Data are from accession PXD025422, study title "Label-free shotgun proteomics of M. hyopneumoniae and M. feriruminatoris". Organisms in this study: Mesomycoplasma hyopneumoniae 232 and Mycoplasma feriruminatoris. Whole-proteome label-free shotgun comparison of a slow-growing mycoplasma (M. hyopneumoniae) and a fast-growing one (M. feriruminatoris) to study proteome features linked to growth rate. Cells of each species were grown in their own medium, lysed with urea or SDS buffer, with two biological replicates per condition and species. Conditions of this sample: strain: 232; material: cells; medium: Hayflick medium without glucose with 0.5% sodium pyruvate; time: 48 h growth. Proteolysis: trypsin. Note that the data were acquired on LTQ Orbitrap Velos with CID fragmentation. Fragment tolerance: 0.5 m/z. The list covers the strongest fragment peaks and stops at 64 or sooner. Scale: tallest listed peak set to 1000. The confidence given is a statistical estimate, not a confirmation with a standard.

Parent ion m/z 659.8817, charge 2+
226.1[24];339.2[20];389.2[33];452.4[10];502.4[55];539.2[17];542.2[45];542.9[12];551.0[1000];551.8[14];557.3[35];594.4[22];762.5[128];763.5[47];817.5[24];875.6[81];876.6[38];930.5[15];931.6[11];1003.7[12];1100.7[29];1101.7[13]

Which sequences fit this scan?
MSPQILFLTLR, very high

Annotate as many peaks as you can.
389.2 y3
502.4 y4
539.2 b5-H2O
551.0 y9^2
557.3 b5
594.4 y10^2
762.5 y6
763.5 y6+i
817.5 b7
875.6 y7
876.6 y7+i
930.5 b8
931.6 b8+i
1100.7 y9
1101.7 y9+i

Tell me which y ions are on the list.
y3, y4, y6, y7, y9 and y10.

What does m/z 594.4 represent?
For m/z 594.4, the assignment is y10^2: the last 10 residues (SPQILFLTLR), charge 2+.